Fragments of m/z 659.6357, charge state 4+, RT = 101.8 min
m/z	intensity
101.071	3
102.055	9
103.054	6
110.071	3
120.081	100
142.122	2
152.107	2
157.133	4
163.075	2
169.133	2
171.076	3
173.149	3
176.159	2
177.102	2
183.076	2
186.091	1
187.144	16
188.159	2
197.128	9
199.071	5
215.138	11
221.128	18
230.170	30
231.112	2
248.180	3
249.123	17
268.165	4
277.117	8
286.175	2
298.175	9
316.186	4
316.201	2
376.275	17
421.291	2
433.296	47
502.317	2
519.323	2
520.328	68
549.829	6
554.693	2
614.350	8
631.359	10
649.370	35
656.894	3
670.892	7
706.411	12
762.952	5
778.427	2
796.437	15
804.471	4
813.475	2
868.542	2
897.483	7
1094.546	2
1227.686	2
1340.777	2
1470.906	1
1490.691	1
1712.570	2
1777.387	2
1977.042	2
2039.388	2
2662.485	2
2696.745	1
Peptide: (+229.16)-PLK(+229.16)EGDEIALTLTFESGK(+229.16)
How sure: 0.99
Modified residues: a TMT 6/10/11-plex tag on the N-terminus, a TMT 6/10/11-plex tag on K3 and a TMT 6/10/11-plex tag on K18
Chemical formula: C111[13C]12H202N23[15N]3O36
Bonds covered: 12 of 17
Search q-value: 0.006
Source protein: Copper chaperone PCu(A)C (D1114_16400, A0AAX1UHT2)
Protein's organism: Cereibacter sphaeroides
Order not shown by the fragments: P1-D6
Identified fragments: {"F immonium": 120.081, "y3": 520.328, "y2": 433.296, "y4": 649.370, "intact tag": 230.170, "internal-TF-CO": 221.128, "internal-TF": 249.123, "y1": 376.275, "internal-LT-CO": 187.144, "y5": 796.437, "b9^2": 706.411, "internal-LT": 215.138, "y4-H2O": 631.359, "E immonium": 102.055, "internal-LT-H2O": 197.128, "internal-FE": 277.117, "b7^2": 614.350, "b8^2": 670.892, "y6": 897.483, "b6^2": 549.829, "b10^2": 762.952, "b11-H2O^2": 804.471, "internal-ALT-H2O": 268.165, "y4-H2O^2": 316.186, "y3-H2O": 502.317, "b7": 1227.686, "y5-H2O": 778.427, "internal-TF-H2O": 231.112, "b8": 1340.777, "internal-ALT": 286.175, "b11^2": 813.475}

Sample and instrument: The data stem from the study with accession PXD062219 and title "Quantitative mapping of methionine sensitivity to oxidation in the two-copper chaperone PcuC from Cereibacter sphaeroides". Sample origin: Cereibacter sphaeroides. Digestion of the proteins employed trypsin. What were the spectra measured on? Q Exactive.